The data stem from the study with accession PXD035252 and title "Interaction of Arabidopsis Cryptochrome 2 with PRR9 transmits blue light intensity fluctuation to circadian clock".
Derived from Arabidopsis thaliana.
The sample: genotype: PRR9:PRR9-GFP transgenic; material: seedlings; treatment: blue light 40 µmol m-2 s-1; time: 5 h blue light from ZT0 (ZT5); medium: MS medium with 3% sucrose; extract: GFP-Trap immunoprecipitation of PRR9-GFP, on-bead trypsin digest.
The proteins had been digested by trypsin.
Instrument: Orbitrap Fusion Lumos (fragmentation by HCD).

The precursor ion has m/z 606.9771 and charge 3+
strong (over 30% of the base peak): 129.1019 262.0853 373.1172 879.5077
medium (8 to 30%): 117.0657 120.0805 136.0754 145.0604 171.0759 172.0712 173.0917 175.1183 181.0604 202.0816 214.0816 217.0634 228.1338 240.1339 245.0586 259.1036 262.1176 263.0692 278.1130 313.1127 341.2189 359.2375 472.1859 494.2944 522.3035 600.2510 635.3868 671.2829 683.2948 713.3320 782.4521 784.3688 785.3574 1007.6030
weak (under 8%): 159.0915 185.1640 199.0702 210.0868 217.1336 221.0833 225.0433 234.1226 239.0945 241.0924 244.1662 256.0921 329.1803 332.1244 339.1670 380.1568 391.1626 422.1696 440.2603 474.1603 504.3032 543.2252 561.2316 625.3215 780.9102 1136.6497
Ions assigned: a1 117.0657; immonium F 120.0805; immonium Y 136.0754; b1 145.0604; y1 175.1183; b2-H2O 241.0924; b2 259.1036; y3 359.2375; NFE internal 391.1626; b3 422.1696; y7^2+ 440.2603; y8^2+ 504.3032; y4 522.3035; y5 635.3868; y12^2+ 780.9102; y6 782.4521; y7 879.5077; y8 1007.6030; y9 1136.6497
Best hit: [+57.0215]-SNYNFEKPFLYLAR, probable
Modifications: carbamidomethylation on the N-terminus; Calculated monoisotopic mass: 1817.9101 Da; Precursor mass error: -0.3 ppm; Measured neutral mass: 1817.909 Da